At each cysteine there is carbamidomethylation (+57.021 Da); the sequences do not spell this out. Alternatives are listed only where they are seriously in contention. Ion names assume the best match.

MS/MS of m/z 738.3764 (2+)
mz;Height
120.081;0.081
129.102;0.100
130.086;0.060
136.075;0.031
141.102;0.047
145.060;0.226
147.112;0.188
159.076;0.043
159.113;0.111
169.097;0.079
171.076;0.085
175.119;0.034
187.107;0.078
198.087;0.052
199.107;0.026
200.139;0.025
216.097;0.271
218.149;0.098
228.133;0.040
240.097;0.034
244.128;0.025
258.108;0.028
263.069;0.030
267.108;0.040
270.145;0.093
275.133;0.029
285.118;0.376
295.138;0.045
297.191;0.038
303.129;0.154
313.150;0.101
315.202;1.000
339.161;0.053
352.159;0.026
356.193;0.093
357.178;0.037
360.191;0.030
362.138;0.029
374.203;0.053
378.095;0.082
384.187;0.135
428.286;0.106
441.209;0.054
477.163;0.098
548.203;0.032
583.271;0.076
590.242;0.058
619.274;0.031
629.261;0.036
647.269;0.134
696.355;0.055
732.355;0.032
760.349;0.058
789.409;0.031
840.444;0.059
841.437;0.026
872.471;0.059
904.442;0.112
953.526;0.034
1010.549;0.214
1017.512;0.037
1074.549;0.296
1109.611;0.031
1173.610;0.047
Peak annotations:
  147.11 y1
  218.15 y2
  315.20 y3
  428.29 y4
  789.41 y7
  904.44 y8
  1074.55 y10
  1173.61 y11
  145.06 b2
  216.10 b3
  303.13 b4
  129.10 y1-H2O
  130.09 y1-NH3
  200.14 y2-H2O
  297.19 y3-H2O
  840.44 y8-CH4SO
  953.53 y9-CH4SO
  1010.55 y10-CH4SO
  1109.61 y11-CH4SO
  198.09 b3-H2O
  285.12 b4-H2O
  384.19 b5-H2O
  441.21 b6-H2O
  275.13 a4
  141.10 int(PA-CO)
  159.08 int(AS)
  159.11 int(SV-CO)
  169.10 int(PA)
  187.11 int(SV)
  244.13 int(SVG)
  263.07 int(DM[Oxidation])
  360.19 int(M[Oxidation]VI)
  362.14 int(DM[Oxidation]V)
  378.10 int(DDM[Oxidation])
  477.16 int(DDM[Oxidation]V)
Call: SGASVGIDDM[Oxidation]VIPAK
How sure: 0.99
Chemical formula: C62H106N16O23S
Calculated mass: 1474.7337 Da
Error: +3.0 ppm
Cleavages seen: 10 of 14
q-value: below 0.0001

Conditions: Digested with trypsin. The instrument in this experiment was Q Exactive; ions were fragmented by HCD.